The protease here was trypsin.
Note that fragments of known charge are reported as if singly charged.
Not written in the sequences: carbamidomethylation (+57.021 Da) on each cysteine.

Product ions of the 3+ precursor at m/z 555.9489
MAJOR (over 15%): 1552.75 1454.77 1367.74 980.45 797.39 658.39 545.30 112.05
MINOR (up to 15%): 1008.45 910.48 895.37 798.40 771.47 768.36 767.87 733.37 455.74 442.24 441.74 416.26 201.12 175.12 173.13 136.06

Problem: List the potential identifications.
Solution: ISNRQS(ph)EILEQLR (0.95)

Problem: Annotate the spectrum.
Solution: [(173.13, "a(2)"), (175.12, "y(1)"), (201.12, "b(2)"), (416.26, "y(3)"), (455.74, "b(8)-H3PO4++"), (545.30, "y(4)"), (658.39, "y(5)"), (733.37, "y(11)++"), (767.87, "y(12)-H2O++"), (768.36, "y(12)-NH3++"), (771.47, "y(6)"), (797.39, "b(7)-H3PO4"), (895.37, "b(7)"), (980.45, "a(8)"), (1008.45, "b(8)"), (1367.74, "y(11)-H3PO4"), (1454.77, "y(12)-H3PO4"), (1552.75, "y(12)")]

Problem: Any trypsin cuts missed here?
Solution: 1, located after R4.

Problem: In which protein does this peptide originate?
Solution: Uncharacterized protein (A0A913YI59), residues 312 to 324; it is shared, with other genes numbering 2.

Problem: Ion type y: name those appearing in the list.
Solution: y1, y3, y4, y5, y6, y11 and y12.

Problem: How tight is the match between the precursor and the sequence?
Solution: +0.1 ppm, based on a calculated m/z of 555.9488.